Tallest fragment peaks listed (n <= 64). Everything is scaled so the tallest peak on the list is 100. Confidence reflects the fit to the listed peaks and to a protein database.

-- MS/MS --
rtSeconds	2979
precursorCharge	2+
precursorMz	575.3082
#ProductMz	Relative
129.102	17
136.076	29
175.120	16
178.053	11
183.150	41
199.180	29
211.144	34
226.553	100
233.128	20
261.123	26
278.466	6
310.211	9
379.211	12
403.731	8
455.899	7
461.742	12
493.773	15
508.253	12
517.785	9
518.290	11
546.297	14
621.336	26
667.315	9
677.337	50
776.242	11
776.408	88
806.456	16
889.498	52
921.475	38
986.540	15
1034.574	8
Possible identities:
  YPIVMNSVAR, probability 99%
Modifications: none
Formula: C51H84N14O14S
Mass error: +0.5 ppm
Bonds covered: 6 of 9
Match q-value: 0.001
Stretches of unproven order: N6-A9
Fragment assignments: [(175.120, "y1"), (546.297, "y5"), (677.337, "y6"), (776.408, "y7"), (889.498, "y8"), (986.540, "y9"), (493.773, "y9^2"), (261.123, "b2"), (233.128, "a2"), (183.150, "internal-PI-CO"), (211.144, "internal-PI"), (310.211, "internal-PIV"), (136.076, "imm Y")]

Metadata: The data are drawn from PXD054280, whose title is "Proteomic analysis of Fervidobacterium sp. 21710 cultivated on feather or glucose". Proteins extracted by bead-beating, short SDS-PAGE migration, single band excised, cysteines alkylated, trypsin digestion; peptides analysed on Orbitrap Exploris 480 in data-dependent mode; spectral counting. Sample details: organism: Fervidobacterium sp; strain: DSM 21710; genome: CP126500. Proteolysis: trypsin. Acquisition instrument: Orbitrap Exploris 480.